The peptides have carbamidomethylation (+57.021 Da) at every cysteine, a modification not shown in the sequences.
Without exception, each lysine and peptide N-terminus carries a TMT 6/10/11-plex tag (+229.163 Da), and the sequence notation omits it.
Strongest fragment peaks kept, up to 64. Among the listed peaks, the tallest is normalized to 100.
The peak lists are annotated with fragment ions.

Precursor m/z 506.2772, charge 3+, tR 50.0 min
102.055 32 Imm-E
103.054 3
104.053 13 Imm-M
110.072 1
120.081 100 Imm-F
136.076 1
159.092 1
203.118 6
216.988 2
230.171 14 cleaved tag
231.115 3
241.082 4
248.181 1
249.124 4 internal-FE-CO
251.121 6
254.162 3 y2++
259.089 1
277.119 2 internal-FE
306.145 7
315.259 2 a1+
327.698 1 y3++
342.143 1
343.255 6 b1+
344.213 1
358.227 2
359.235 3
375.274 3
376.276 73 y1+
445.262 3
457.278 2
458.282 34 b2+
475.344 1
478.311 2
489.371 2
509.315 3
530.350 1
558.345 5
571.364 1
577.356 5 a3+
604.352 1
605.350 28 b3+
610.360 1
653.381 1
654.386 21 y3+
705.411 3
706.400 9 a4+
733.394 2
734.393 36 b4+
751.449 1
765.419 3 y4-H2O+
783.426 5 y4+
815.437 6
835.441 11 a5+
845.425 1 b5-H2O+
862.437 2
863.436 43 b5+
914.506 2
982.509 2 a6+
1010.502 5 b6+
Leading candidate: LDFEEFMK
Certainty: 99%
Chemical formula: C65[13C]8H111N11[15N]2O19S
Calculated mass: 1515.8049 Da
Precursor error: +3.2 ppm
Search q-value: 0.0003
Protein's organism: Rattus norvegicus
Stretches of unproven order: none

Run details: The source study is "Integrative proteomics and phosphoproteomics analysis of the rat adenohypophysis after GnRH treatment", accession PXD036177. The sample material stems from Rattus norvegicus. The sample: material: adenohypophysis; multiplexed conditions: negative control and GnRH (gonadorelin) treated. Proteins were cut into peptides with trypsin. Acquisition details: instrument Q Exactive HF, fragmentation HCD.